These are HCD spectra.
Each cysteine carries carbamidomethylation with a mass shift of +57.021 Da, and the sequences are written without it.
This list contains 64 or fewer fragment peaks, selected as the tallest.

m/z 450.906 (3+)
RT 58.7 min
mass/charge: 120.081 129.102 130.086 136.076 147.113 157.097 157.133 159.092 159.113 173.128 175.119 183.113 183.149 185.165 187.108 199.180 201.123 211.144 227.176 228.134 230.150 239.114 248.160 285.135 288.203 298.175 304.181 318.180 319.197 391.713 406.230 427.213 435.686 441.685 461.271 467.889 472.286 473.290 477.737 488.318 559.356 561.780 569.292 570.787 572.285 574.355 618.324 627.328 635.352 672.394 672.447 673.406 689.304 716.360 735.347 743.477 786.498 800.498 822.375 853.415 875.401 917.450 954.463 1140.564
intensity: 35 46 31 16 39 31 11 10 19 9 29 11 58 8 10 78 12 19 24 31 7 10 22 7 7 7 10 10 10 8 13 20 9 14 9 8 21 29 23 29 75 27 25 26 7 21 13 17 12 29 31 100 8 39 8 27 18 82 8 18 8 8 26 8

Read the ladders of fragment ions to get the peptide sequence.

In neutral form, the 3+ precursor at m/z 450.906 has a mass of 1349.696 Da.

Stepping through the y ions from the C-terminus, beginning from water plus a proton (19.018):
y1 147.113: +128.095 = K
y2 248.160: +101.047 = T
y3 319.197: +71.037 = A
y4 406.230: +87.033 = S
y5 569.292: +163.062 = Y
y6 716.360: +147.068 = F
y7 853.415: +137.055 = H
y8 954.463: +101.048 = T
y10 1140.564: +186.101 = a gap (could be S + V, in either order)
Delta (MH+ - last y): 210.14 = a gap (could be L/I + P, in either order)

Take a proton (1.007) as the start and read the b series from the N-terminus:
b2 211.144: +210.137 = a gap (could be L/I + P, in either order)
b3 298.175: +87.031 = S
b? 635.352: +337.177 = an unresolved gap

The complement of y 954.463 lies 99.07 from b 298.175: V

From these steps alone: <210.137>SVTHFYSATK.

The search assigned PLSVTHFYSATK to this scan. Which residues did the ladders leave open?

- PL: calculated 210.137, observed 210.137
Total: 1349.698 Da calculated, 1349.696 Da from the precursor.

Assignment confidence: 99%
Ions assigned:
immonium F	120.081
y1-H2O	129.102
y1-NH3	130.086
immonium Y	136.076
y1	147.113
a2	183.149
b2	211.144
y2-H2O	230.150
y2	248.160
b3	298.175
b6^2	318.180
y3	319.197
b7^2	391.713
y4	406.230
y7^2	427.213
y8^2	477.737
y10-H2O^2	561.780
y5	569.292
y10^2	570.787
y11-H2O^2	618.324
y11^2	627.328
b6	635.352
y6	716.360
y7	853.415
y8	954.463
y10	1140.564